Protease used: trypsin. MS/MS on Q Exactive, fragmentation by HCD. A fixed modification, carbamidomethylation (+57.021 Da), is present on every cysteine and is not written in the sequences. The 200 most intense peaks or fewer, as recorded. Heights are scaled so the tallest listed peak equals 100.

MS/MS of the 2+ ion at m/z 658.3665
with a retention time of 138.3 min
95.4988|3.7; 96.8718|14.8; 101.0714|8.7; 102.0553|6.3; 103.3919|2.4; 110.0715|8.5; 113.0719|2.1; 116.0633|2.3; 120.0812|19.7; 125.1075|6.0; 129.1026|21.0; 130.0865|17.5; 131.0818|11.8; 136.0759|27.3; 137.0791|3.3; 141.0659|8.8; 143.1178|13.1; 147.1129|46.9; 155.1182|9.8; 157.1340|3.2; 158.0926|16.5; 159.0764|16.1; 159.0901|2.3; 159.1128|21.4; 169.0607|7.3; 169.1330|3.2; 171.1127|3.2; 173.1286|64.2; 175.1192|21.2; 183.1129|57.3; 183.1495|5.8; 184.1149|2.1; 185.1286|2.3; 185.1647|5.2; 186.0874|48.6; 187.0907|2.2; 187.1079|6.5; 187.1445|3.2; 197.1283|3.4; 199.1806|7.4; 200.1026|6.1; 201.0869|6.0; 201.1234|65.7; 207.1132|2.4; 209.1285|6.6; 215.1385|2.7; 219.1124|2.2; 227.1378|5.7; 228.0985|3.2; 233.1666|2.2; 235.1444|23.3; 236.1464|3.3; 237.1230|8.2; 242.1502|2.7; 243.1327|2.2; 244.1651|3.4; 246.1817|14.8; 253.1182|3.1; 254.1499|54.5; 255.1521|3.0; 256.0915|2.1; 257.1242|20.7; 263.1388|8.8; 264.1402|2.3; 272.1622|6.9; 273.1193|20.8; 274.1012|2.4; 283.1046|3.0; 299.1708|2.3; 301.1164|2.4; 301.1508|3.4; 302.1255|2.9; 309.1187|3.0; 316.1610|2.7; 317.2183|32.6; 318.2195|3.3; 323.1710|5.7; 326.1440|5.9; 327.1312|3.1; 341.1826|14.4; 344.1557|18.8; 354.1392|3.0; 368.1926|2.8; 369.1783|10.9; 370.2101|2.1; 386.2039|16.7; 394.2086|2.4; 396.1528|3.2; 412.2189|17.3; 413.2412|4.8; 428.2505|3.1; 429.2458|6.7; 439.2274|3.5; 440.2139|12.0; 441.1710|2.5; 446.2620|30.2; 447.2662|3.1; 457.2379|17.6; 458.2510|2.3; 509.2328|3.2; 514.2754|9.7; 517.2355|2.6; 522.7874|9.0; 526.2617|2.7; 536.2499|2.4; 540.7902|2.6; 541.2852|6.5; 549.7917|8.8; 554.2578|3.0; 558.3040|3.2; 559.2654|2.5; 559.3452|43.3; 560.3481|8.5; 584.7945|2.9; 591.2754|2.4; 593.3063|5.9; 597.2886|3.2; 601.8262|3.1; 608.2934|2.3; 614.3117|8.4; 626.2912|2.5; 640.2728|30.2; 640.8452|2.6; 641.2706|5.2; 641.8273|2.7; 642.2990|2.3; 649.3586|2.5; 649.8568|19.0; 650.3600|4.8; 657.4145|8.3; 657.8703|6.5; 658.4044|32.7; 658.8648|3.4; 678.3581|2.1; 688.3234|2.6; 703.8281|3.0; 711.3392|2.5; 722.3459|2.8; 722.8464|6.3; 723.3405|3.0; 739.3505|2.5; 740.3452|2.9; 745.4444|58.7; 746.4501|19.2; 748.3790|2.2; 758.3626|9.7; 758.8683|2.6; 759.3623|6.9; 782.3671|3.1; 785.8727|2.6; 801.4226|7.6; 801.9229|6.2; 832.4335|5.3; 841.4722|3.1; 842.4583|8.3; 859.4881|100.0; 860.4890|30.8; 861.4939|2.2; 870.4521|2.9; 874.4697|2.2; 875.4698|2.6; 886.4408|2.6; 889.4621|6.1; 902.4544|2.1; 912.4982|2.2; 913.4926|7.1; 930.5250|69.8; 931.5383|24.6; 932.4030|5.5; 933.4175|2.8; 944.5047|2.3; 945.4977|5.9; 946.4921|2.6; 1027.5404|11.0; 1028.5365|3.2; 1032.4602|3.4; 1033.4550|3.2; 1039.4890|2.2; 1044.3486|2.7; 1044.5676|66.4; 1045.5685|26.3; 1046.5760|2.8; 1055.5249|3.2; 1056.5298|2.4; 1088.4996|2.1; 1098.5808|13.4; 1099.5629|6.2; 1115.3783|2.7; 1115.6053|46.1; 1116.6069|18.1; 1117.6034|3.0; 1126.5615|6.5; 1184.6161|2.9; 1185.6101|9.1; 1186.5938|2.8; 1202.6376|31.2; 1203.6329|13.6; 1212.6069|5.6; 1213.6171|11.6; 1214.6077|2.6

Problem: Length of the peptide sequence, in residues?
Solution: 13 residues.

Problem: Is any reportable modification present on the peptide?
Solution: No, none.

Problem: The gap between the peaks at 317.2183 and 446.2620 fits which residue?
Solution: Gap: 129.0437 | Match: glutamate (E) | Residue mass: 129.0426

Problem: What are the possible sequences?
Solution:
1. LSANANSVLEAVK (secure, 99%)

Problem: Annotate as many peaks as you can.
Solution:
m/z 859.4881: y8
m/z 930.5250: y9
m/z 1044.5676: y10
m/z 201.1234: b2
m/z 173.1286: a2
m/z 745.4444: y7
m/z 183.1129: b2-H2O
m/z 254.1499: b3-H2O
m/z 186.0874: internal AN
m/z 147.1129: y1
m/z 1115.6053: y11
m/z 559.3452: y5
m/z 317.2183: y3
m/z 1202.6376: y12
m/z 860.4890: y8 isotope
m/z 446.2620: y4
m/z 1045.5685: y10 isotope
m/z 159.1128: internal SV-CO
m/z 129.1026: y1-H2O
m/z 273.1193: internal SAN
m/z 257.1242: internal ANA
m/z 746.4501: y7 isotope
m/z 649.8568: p-NH3²⁺
m/z 344.1557: internal SANA
m/z 1116.6069: y11 isotope
m/z 457.2379: b5
m/z 130.0865: y1-NH3
m/z 386.2039: b4
m/z 158.0926: internal AN-CO
m/z 159.0764: internal SA
m/z 246.1817: y2
m/z 1203.6329: y12 isotope
m/z 1098.5808: y11-NH3
m/z 143.1178: internal AV-CO
m/z 440.2139: b5-NH3
m/z 131.0818: internal SA-CO
m/z 1027.5404: y10-NH3
m/z 369.1783: b4-NH3
m/z 514.2754: y10-NH3²⁺
m/z 1185.6101: y12-NH3
m/z 522.7874: y10²⁺
m/z 141.0659: internal SA-H2O
m/z 549.7917: y11-NH3²⁺
m/z 560.3481: y5 isotope
m/z 842.4583: y8-NH3
m/z 913.4926: y9-NH3
m/z 272.1622: b3
m/z 429.2458: a5
m/z 187.1079: internal SV
m/z 102.0553: immonium E
m/z 201.0869: internal EA
m/z 593.3063: y12-NH3²⁺
m/z 413.2412: internal VLEA
m/z 650.3600: p-NH3²⁺ isotope
m/z 439.2274: b5-H2O
m/z 244.1651: a3
m/z 301.1508: internal NSV
m/z 318.2195: y3 isotope
m/z 1028.5365: y10-NH3 isotope
m/z 171.1127: internal AV
m/z 558.3040: y11²⁺
m/z 447.2662: y4 isotope
m/z 601.8262: y12²⁺
m/z 428.2505: y4-H2O
m/z 841.4722: y8-H2O
m/z 255.1521: b3-H2O isotope
m/z 1117.6034: y11 2nd isotope
m/z 554.2578: b6-NH3
m/z 1184.6161: y12-H2O
m/z 368.1926: b4-H2O
m/z 1046.5760: y10 2nd isotope
m/z 215.1385: internal LE-CO
m/z 649.3586: p-H2O²⁺
m/z 187.0907: internal AN isotope
m/z 243.1327: internal LE
m/z 861.4939: y8 2nd isotope
m/z 184.1149: b2-H2O isotope

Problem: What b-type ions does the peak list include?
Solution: b2, b3, b4 and b5.

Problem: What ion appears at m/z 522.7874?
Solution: Peak m/z 522.7874 -> y10²⁺: the last 10 residues (NANSVLEAVK), charge 2+.

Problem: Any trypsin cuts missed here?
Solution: No site was missed.